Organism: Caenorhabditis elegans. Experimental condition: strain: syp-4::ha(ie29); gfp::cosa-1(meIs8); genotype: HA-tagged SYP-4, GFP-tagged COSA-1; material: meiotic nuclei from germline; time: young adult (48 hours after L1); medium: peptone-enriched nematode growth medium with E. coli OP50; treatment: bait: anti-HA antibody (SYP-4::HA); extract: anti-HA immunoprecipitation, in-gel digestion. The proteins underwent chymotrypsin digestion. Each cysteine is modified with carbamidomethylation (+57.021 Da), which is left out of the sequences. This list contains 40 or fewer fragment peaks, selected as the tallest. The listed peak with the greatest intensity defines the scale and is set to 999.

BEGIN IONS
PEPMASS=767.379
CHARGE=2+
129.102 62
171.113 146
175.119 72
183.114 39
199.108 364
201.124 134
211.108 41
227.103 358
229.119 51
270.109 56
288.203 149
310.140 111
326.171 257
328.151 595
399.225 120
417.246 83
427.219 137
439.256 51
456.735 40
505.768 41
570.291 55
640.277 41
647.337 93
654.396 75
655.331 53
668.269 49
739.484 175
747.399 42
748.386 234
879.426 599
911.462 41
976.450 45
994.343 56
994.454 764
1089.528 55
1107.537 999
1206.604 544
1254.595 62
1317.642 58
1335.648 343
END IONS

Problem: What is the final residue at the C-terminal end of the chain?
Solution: Arginine (R).

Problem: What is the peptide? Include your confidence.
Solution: TPEVLDMTTEELR 0.99

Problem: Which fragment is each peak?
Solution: 175.12 is y1, 288.20 is y2, 417.25 is y3, 647.34 is y5, 748.39 is y6, 879.43 is y7, 994.45 is y8, 1107.54 is y9, 1206.60 is y10, 1335.65 is y11, 199.11 is b2, 328.15 is b3, 427.22 is b4, 655.33 is b6, 976.45 is y8-H2O, 1089.53 is y9-H2O, 1317.64 is y11-H2O, 310.14 is b3-H2O, 171.11 is a2, 399.23 is a4, 201.12 is internal EV-CO, 211.11 is internal EV-H2O, 227.10 is internal PE, 229.12 is internal EV, 326.17 is internal PEV, 439.26 is internal PEVL

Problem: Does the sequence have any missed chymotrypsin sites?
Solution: 2 missed, following L5 and L12.

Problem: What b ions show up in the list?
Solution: b2, b3, b4 and b6.

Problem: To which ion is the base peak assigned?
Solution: You are looking at y9 at m/z 1107.537, which corresponds to the last 9 residues (LDMTTEELR), charge 1+.

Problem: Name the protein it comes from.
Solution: Large ribosomal subunit protein uL10 (rplp-0, Q93572), residues 200 to 212.